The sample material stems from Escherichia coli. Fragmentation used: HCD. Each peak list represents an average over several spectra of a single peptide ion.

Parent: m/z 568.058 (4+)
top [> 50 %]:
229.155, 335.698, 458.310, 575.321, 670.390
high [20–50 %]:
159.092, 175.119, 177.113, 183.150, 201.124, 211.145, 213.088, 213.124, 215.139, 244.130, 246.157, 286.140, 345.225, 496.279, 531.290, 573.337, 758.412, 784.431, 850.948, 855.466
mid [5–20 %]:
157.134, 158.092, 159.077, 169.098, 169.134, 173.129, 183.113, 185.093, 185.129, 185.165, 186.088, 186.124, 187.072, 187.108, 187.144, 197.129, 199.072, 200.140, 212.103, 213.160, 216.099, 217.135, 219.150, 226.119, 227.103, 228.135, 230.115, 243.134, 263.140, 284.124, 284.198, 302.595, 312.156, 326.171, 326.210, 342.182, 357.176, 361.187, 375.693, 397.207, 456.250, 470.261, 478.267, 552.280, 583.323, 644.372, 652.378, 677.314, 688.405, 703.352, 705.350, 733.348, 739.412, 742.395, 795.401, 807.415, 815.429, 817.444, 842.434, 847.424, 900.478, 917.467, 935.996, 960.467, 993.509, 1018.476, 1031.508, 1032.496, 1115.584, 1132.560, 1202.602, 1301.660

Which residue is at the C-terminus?
R, that is, arginine.

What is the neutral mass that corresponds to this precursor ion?
Using (m/z − 1.00728) × 4, the mass is 2268.203 Da.

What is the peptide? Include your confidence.
GLIDAVAFGRDWIANPDLVAR - 99%

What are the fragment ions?
  670.390 y(6)
  458.310 y(4)
  335.698 y(6)(2+)
  573.337 y(5)
  246.157 y(2)
  175.119 y(1)
  850.948 y(15)(2+)
  345.225 y(3)
  855.466 y(8)
  286.140 int DAV
  159.092 W immonium
  496.279 int PDLVA
  784.431 y(7)
  357.176 int DAVA
  815.429 y(14)(2+)
  842.434 y(15)-NH3(2+)
  326.171 int PDL
  1115.584 b(11)
  1301.660 b(12)
  652.378 y(6)-H2O
  935.996 y(17)(2+)
  470.261 b(5)
  900.478 y(16)(2+)
  158.092 y(1)-NH3
  993.509 y(18)(2+)
  284.198 b(3)

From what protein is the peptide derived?
N-ethylmaleimide reductase (nemA, P77258), residues 316 to 336.

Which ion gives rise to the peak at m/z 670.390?
The annotation at m/z 670.390 is y(6), which stands for the last 6 residues (PDLVAR), charge 1+.

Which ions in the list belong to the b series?
b3, b5, b11 and b12.